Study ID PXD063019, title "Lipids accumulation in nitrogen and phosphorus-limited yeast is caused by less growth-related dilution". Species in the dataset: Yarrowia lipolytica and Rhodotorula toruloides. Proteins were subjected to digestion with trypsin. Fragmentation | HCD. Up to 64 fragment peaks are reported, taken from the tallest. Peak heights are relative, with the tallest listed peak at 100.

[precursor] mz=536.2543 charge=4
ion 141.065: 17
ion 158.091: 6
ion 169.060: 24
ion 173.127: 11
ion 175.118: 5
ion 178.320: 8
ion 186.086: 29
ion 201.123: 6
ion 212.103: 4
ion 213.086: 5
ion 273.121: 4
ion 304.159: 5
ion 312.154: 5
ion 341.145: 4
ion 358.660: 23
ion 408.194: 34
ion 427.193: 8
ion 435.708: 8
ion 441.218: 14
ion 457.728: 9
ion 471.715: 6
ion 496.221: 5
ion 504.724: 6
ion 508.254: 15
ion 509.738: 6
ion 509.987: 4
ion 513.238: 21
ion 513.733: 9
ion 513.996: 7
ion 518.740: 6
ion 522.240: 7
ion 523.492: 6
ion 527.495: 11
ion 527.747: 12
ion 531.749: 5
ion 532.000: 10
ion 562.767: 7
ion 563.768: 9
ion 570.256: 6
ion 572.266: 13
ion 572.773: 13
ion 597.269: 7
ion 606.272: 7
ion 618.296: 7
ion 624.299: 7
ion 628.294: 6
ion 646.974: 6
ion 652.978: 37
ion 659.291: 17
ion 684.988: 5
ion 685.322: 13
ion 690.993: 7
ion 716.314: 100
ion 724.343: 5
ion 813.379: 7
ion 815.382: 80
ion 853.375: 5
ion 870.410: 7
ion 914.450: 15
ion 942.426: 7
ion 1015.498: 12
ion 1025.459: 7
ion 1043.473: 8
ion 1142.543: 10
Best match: ANSTRPNEQETVVGSMHER
Match confidence: 0.99
Modifications: none; Calculated monoisotopic mass: 2140.9920 Da; Error: -1.8 ppm; Share of listed intensity explained: 73%; Bond coverage: 14 of 18
Labelled peaks: 716.314: y6; 815.382: y7; 652.978: y17³⁺; 408.194: y7²⁺; 186.086: b2; 169.060: b2-NH3; 358.660: y6²⁺; 513.238: b5-NH3; 659.291: y5; 914.450: y8; 508.254: y9²⁺; 441.218: y3; 572.773: y10²⁺; 572.266: y4; 1015.498: y9; 173.127: internal TV-CO; 532.000: precursor-NH3⁴⁺; 563.768: y10-H2O²⁺; 457.728: y8²⁺; 435.708: b8²⁺; 427.193: b8-NH3²⁺; 870.410: b8; 690.993: y18³⁺; 606.272: b11-NH3²⁺; 158.091: a2; 201.123: internal TV; 628.294: y11-NH3²⁺; 724.343: b7-NH3; 175.118: y1; 853.375: b8-NH3; 304.159: y2; 531.749: precursor-H2O⁴⁺; 273.121: b3; 341.145: internal PNE; 212.103: internal PN